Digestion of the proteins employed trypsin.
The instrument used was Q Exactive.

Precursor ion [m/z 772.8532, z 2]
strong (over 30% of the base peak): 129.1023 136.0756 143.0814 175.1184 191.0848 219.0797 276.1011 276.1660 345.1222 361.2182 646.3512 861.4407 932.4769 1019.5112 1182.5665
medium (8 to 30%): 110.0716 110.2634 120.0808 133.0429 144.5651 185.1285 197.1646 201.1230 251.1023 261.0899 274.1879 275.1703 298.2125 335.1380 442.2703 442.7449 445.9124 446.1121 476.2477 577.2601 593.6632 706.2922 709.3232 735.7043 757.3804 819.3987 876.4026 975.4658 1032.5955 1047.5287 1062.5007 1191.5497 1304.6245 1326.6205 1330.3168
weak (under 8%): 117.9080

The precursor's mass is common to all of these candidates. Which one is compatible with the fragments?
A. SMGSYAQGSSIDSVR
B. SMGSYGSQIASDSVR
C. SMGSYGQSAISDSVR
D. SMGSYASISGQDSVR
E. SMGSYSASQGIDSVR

Option E, SMGSYSASQGIDSVR. For the b and y ions, the match counts are 9 for A, 9 for B, 9 for C, 10 for D and 12 for E.

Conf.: very strong, 99%
Marked peaks: immonium Y = 136.0756 | y1+ = 175.1184 | a2+ = 191.0848 | b2+ = 219.0797 | int SY = 251.1023 | y2+ = 274.1879 | b3+ = 276.1011 | b4-H2O+ = 345.1222 | y3+ = 361.2182 | y4+ = 476.2477 | y6+ = 646.3512 | y7-NH3+ = 757.3804 | y8+ = 861.4407 | y9+ = 932.4769 | y10+ = 1019.5112 | y11+ = 1182.5665 | y13+ = 1326.6205